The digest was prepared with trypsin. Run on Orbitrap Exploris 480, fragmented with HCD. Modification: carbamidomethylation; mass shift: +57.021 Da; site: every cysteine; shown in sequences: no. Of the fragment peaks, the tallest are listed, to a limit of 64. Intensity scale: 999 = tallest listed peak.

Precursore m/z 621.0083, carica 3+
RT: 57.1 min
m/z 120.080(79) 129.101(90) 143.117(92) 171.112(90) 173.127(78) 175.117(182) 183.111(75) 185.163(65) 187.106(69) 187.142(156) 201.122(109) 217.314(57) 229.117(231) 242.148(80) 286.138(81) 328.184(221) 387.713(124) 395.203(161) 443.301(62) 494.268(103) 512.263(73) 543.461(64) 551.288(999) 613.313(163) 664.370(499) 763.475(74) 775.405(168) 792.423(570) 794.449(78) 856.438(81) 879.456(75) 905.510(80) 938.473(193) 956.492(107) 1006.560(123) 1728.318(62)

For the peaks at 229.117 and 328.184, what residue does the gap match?
The spacing of 99.067 matches valine (V), whose residue mass is 99.068.

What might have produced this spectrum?
LDVLDGLETIQLGVGYR (almost certain)

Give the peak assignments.
175.117 y1 | 395.203 y3 | 494.268 y4 | 551.288 y5 | 664.370 y6 | 792.423 y7 | 905.510 y8 | 1006.560 y9 | 229.117 b2 | 328.184 b3 | 613.313 b6 | 956.492 b9 | 775.405 y7-NH3 | 938.473 b9-H2O | 201.122 a2 | 143.117 int(GL-CO) | 171.112 int(GL) | 242.148 int(IQ) | 286.138 int(LDG)

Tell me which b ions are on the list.
b2, b3, b6 and b9.

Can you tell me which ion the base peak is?
m/z 551.288 is due to y5, that is, the last 5 residues (GVGYR), charge 1+.

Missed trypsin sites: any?
Count: 0.

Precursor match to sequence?
We calculate m/z 621.0070, so the error is +2.0 ppm.